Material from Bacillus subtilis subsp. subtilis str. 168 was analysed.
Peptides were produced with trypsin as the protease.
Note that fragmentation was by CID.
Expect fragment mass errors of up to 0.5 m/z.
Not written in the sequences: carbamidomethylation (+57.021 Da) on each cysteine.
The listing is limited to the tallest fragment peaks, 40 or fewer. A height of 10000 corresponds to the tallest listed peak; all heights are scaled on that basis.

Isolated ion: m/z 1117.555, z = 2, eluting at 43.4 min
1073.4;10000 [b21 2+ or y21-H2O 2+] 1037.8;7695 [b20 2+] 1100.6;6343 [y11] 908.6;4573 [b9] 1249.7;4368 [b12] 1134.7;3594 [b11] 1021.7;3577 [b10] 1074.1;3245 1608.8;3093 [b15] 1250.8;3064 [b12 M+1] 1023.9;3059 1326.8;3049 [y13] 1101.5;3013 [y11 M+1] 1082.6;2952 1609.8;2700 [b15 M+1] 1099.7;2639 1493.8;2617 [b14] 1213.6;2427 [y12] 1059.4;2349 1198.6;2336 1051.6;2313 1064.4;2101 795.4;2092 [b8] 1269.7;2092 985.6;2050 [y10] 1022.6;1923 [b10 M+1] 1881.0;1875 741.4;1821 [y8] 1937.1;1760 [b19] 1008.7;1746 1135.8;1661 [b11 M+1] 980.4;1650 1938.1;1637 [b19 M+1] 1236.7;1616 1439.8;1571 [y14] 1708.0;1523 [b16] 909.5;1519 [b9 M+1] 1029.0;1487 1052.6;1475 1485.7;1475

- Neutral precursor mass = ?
  Take the m/z, subtract 1.00728, multiply what remains by 2, and you get 2233.095 Da.

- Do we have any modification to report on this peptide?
  No modification to report.

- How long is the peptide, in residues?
  Its length is 22 residues.

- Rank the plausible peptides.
  1. ARGDANPILLIDEDDVTAGHAA, 99%

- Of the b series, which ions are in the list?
  b8, b9, b10, b11, b12, b14, b15, b16, b19 and b20.

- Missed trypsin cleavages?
  Yes, 1: after R2.

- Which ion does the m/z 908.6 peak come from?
  m/z 908.6, ion b9, the first 9 residues (ARGDANPIL), charge 1+.